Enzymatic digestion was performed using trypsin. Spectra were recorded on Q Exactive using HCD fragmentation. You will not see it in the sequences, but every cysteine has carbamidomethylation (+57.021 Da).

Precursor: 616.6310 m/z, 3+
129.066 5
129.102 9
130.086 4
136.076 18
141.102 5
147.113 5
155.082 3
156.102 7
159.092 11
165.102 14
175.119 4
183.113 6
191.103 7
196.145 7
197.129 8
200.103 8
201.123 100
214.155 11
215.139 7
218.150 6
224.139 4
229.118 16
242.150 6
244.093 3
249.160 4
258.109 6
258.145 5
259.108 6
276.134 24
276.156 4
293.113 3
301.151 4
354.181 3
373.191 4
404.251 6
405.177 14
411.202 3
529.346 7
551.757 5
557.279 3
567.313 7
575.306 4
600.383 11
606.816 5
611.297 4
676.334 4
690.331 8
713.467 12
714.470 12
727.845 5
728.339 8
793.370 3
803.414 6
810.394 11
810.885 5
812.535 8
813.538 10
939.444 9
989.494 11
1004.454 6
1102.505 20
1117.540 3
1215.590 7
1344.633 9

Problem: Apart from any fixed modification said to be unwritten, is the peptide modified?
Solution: No reportable modification.

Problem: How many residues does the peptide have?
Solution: Peptide length = 14 residues.

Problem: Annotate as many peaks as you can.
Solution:
y(1)-H2O	129.102
y(1)-NH3	130.086
immonium Y	136.076
y(1)	147.113
a(2)	201.123
b(2)	229.118
EN internal	244.093
QE internal	258.109
y(2)-H2O	258.145
FQ internal	276.134
y(2)	276.156
YE internal	293.113
y(3)	404.251
FQE internal	405.177
y(8)^2	551.757
y(4)	567.313
y(11)-H2O^2	727.845
y(11)-NH3^2	728.339
y(6)-NH3	793.370
y(6)	810.394
y(7)	939.444
y(8)	1102.505
y(9)	1215.590
y(10)	1344.633

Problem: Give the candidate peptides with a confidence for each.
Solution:
1. DIFQEIYENEYKEK (confidence 0.99)